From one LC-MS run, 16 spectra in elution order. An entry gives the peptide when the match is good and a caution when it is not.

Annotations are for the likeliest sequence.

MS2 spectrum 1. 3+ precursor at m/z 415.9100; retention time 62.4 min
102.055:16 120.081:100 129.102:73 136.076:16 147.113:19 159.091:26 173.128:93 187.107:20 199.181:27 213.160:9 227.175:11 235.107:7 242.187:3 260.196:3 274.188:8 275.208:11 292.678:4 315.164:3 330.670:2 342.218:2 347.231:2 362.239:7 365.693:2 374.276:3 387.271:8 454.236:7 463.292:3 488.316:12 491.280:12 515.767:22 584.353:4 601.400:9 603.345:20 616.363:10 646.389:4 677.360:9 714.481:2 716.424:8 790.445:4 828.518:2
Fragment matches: 147.113 y1 +K | 275.208 y2 +K | 374.276 y3 +V | 488.316 y4 +N | 601.400 y5 +I | 714.481 y6 +I | 828.518 y7 +N | 463.292 y8 2+ +P | 129.102 y1-H2O | 235.107 a2 | 120.081 F immonium
Putative IDs:
- FDGPNIINVKK isolated at M+1	99%

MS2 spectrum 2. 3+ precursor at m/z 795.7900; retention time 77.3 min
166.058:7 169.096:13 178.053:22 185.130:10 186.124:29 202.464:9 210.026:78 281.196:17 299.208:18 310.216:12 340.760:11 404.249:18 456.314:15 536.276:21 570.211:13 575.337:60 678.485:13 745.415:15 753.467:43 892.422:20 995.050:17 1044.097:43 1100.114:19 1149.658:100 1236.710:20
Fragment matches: 404.249 y4 | 753.467 y7 +LHV | 1149.658 y11 | 575.337 y11 2+ | 1044.097 y20 2+ | 186.124 b2 +GK | 299.208 b3 +L | 1236.710 b12 | 169.096 b2-NH3 | 281.196 b3-H2O | 185.130 internal AI
Putative IDs:
- GKLVAQKPIN[Deamidated]DAPAIDLHVGSIK	30%
- GKLVAQKPINDAPAIDLHVGSIK isolated at M+1	20%
- GKLVAQ[Deamidated]KPINDAPAIDLHVGSIK	10%
A deamidated peptide is hard to tell from a heavier isotope of the unmodified one.

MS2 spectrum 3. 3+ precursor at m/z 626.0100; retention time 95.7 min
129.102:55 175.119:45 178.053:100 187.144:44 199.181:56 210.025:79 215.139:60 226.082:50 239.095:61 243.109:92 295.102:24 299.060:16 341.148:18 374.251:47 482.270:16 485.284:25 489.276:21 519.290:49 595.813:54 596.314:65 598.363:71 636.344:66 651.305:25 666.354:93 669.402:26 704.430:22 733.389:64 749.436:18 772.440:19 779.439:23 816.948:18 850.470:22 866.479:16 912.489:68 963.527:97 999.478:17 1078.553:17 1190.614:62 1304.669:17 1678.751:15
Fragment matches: 175.119 y1 +R | 519.290 y5 | 666.354 y6 +F | 779.439 y7 +L | 866.479 y8 +S | 963.527 y9 +P | 482.270 y9 2+ | 1078.553 y10 +D | 485.284 b5 | 598.363 b6 +I | 669.402 b7 +A | 912.489 b9 +QD | 341.148 internal QDP
Putative IDs:
- RGISAIAQDPSLFSGTVR isolated at M+1	99%

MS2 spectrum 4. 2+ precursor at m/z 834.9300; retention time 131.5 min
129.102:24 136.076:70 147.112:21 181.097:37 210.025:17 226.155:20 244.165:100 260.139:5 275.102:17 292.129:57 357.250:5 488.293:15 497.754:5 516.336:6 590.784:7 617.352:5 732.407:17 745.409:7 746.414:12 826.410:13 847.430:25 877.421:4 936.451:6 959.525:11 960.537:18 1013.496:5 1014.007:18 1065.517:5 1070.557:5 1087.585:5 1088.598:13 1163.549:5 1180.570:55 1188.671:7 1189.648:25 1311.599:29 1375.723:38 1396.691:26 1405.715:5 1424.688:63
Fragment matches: 147.112 y1 +K | 244.165 y2 +P | 357.250 y3 +L | 488.293 y4 +M | 936.451 y8 | 516.336 b4 | 732.407 b6 +TD | 847.430 b7 +D | 497.754 b8 2+ +F | 1065.517 b9 +A | 1180.570 b10 +D | 590.784 b10 2+ | 1311.599 b11 +M | 1424.688 b12 +L | 129.102 y1-H2O | 226.155 y2-H2O | 1163.549 b10-NH3 | 1396.691 a12
Putative IDs:
- RVFITDDFADMLPK isolated at M+1	99%

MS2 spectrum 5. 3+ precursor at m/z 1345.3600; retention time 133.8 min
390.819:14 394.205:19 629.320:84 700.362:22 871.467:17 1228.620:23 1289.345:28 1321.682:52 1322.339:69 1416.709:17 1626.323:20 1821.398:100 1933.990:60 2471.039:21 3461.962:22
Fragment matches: 629.320 y5 | 700.362 y6 +A | 1228.620 y12 | 1416.709 y14 +TS | 1626.323 y31 2+ | 394.205 b4
Putative IDs:
- APPQPYQAYQQRPQGIVIGGQEPLTSAMLAAAAPQEQK isolated at M+1	55%

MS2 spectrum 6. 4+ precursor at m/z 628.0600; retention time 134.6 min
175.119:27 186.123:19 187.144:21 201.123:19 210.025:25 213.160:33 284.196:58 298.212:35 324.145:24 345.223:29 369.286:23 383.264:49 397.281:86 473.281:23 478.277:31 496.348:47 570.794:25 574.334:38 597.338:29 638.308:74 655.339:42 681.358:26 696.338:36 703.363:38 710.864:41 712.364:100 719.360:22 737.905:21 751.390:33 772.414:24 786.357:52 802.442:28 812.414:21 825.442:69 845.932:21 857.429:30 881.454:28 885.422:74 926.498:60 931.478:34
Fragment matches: 175.119 y1 +R | 345.223 y3 +VA | 473.281 y4 +Q | 574.334 y5 +T | 703.363 y6 +E | 802.442 y7 +V | 931.478 y8 +E | 655.339 y11 2+ +SYK | 719.360 y12 2+ +Q | 812.414 y13 2+ +W | 324.145 b2 +WH | 786.357 b6 | 885.422 b7 +V | 710.864 y12-NH3 2+ | 857.429 a7
Putative IDs:
- WHLGEYVWQSYKEVETQVAR isolated at M+1	95%

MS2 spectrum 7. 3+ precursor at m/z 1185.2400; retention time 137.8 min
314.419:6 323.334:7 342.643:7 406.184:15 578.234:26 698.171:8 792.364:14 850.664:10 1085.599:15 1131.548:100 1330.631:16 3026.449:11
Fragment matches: 406.184 y3 +AC[Carbamidomethyl]R | 578.234 y5 +GD | 792.364 y7 +TI | 1131.548 y10 +PLE | 1330.631 y12 +AQ | 1085.599 b10
Putative IDs:
- AIADYKPNLVFVC[Carbamidomethyl]QGDSSTGVAQPLETIGDAC[Carbamidomethyl]R isolated at M+1	55%

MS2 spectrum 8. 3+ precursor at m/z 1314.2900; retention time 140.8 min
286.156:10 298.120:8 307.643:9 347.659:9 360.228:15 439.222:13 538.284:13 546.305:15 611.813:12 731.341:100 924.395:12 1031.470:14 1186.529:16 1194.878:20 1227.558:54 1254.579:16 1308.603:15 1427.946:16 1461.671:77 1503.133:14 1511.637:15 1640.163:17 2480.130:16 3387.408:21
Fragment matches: 439.222 y3 +YEK | 538.284 y4 +V | 1227.558 y10 | 1461.671 y12 +PH | 731.341 y12 2+ | 360.228 b3 +FLV | 546.305 b4 +W | 1511.637 y25-NH3 2+ | 286.156 internal VW
Putative IDs:
- FLVWVQQFDENKEDTWQGLDPHNSTMQQVYEK isolated at M+1	40%
- FLVWVQQFDEN[Deamidated]KEDTWQGLDPHNSTMQQVYEK	5%
- FLVWVQQFDENKEDTWQ[Deamidated]GLDPHNSTMQQVYEK	5%
A deamidated peptide is hard to tell from a heavier isotope of the unmodified one.

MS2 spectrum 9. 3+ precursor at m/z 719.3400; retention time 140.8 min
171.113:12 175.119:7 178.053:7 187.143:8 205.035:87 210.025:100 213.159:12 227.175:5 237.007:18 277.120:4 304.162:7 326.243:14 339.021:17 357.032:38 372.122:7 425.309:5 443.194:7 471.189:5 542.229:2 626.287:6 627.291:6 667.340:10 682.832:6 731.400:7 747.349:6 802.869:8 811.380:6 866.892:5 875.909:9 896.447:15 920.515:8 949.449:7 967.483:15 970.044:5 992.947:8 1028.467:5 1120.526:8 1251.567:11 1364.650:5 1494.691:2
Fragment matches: 175.119 y1 +R | 304.162 y2 +E | 731.400 y6 | 1120.526 y9 +EEM | 1251.567 y10 +M | 626.287 y10 2+ | 1364.650 y11 +I | 682.832 y11 2+ | 747.349 y12 2+ +E | 811.380 y13 2+ +Q | 875.909 y14 2+ +E | 992.947 y16 2+ +SF | 1028.467 y17 2+ +A | 171.113 b2 +VA | 802.869 y13-NH3 2+ | 866.892 y14-H2O 2+
Putative IDs:
- VASFEQEIMEEMGIKEER isolated at M+1	99%

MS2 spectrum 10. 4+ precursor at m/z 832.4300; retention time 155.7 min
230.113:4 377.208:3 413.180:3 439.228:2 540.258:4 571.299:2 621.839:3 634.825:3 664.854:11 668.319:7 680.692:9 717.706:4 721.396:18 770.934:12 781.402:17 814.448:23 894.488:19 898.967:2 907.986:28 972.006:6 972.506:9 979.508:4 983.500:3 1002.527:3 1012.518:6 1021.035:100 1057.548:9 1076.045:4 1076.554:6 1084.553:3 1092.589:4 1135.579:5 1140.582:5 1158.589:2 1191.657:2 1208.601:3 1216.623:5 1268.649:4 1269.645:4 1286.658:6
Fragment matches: 664.854 y11 2+ | 721.396 y12 2+ +L | 770.934 y13 2+ +V | 814.448 y14 2+ +S | 972.006 y16 2+ +EW | 680.692 y17 3+ +P | 1084.553 y18 2+ +Q | 1216.623 y20 2+ +YT | 540.258 b5 | 668.319 b6 +Q | 781.402 b7 +I | 894.488 b8 +I | 1057.548 b9 +Y | 1158.589 b10 +T | 1286.658 b11 +Q | 571.299 y4-NH3 | 983.500 y8-NH3 | 898.967 y15-NH3 2+ | 1076.045 y18-NH3 2+ | 439.228 b8-NH3 2+ | 1140.582 b10-H2O | 1268.649 b11-H2O | 634.825 b11-H2O 2+ | 230.113 internal TQ | 413.180 internal PEW | 972.506 y16 2+ 13C | 1076.554 y18-NH3 2+ 13C | 1269.645 b11-H2O 13C
Putative IDs:
- MSALHQIIYTQPEWSVLSQIGNQLRQER isolated at M+1	90%

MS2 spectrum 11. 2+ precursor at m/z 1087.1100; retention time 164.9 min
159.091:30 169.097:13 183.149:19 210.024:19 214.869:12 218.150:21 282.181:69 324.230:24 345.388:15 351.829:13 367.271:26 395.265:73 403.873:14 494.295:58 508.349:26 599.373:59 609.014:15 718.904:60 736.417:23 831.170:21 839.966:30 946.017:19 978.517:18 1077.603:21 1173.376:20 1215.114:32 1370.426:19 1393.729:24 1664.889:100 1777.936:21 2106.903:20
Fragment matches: 218.150 y2 +AK | 494.295 y4 +YL | 736.417 y6 +LE | 1664.889 y15 | 1777.936 y16 +L | 946.017 y17 2+ +I | 169.097 b2 +AP | 282.181 b3 +I | 395.265 b4 +I | 508.349 b5 +L | 718.904 b14 2+ | 839.966 b16 2+ +LE | 367.271 a4 | 1077.603 parent-H2O 2+ | 324.230 internal PII
Putative IDs:
- APIILGSKLDVEEALEYLAK isolated at M+1	90%

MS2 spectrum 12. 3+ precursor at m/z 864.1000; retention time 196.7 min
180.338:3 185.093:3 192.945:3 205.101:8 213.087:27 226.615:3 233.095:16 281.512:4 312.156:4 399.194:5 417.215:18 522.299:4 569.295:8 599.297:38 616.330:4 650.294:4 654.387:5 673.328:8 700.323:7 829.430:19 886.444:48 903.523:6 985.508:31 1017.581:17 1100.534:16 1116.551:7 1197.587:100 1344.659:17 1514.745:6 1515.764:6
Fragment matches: 522.299 y4 | 886.444 y8 | 985.508 y9 +V | 1100.534 y10 +D | 1197.587 y11 +P | 599.297 y11 2+ | 1344.659 y12 +F | 233.095 b2 +TM | 417.215 b4 +LA | 205.101 a2 | 185.093 internal PD-CO | 213.087 internal PD | 312.156 internal PDV | 569.295 internal PETALG
Putative IDs:
- TMLAM[Oxidation]PETALGLFPDVGGSYFLSR isolated at M+1	90%

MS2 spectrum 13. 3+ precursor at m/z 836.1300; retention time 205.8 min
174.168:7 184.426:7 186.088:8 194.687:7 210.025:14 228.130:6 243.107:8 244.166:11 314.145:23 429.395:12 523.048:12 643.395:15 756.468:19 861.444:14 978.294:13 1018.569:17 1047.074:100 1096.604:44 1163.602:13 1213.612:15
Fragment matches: 643.395 y7 | 756.468 y8 +L | 1018.569 y18 2+ | 1047.074 y19 2+ +G | 1096.604 y20 2+ +V | 186.088 b2 +AN | 314.145 b3 +Q | 243.107 internal NQ
Putative IDs:
- ANQVGPWLERELEQVLAIGLGGR isolated at M+1	90%

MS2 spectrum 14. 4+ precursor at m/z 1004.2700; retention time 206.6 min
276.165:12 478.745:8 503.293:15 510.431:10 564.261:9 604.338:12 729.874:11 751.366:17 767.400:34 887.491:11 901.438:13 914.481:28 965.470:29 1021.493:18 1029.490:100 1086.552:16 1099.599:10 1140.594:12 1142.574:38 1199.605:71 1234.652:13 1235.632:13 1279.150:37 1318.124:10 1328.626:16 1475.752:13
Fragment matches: 901.438 y15 2+ | 965.470 y16 2+ +Q | 1029.490 y17 2+ +Q | 1142.574 y19 2+ +LL | 1234.652 y21 2+ +LA | 914.481 y23 3+ +WS | 1140.594 b12-H2O
Putative IDs:
- TVLQMSAATALANWSLALLQQSEQC[Carbamidomethyl]EQLGPKEDLLR isolated at M+1	55%

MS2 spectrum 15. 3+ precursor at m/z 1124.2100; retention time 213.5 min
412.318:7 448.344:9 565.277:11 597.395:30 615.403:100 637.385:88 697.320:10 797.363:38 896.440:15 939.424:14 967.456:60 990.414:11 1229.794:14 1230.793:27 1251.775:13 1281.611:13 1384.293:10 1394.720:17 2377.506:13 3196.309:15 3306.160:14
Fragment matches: 565.277 y4 | 797.363 y6 +TM | 896.440 y7 +V | 967.456 y8 +A | 1281.611 y11 +NSL | 1394.720 y12 +L
Putative IDs:
- EKM[Oxidation]ELIDLEDDTIDAEVLNSLAVTMENFR isolated at M+1	60%

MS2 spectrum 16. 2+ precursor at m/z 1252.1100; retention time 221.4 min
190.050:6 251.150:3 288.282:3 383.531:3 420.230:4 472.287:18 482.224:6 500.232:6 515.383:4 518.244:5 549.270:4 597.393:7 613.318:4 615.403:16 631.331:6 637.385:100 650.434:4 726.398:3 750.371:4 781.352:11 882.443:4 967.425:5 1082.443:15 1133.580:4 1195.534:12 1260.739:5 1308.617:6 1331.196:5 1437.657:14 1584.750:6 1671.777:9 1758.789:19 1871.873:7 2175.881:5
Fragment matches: 420.230 y3 +C[Carbamidomethyl]LK | 549.270 y4 +E | 781.352 y6 +TM | 967.425 y8 +DA | 1082.443 y9 +D | 1195.534 y10 +L | 1308.617 y11 +L | 1437.657 y12 +E | 1671.777 y14 +SF | 1758.789 y15 +S | 1871.873 y16 +L | 518.244 b5 | 631.331 b6 +I | 500.232 b5-H2O | 613.318 b6-H2O | 726.398 b7-H2O
Putative IDs:
- SSLTEILSSFELLDDATMEC[Carbamidomethyl]LK isolated at M+1	99%

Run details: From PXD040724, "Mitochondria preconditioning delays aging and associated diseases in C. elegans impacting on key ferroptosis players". The sample comes from Caenorhabditis elegans. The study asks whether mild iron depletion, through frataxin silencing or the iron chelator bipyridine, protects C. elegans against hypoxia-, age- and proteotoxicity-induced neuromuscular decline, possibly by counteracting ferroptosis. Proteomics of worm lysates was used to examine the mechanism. Sample conditions: material: whole worms; extract: tryptic digest of worm lysate. The protease used was trypsin. Recorded on Q Exactive.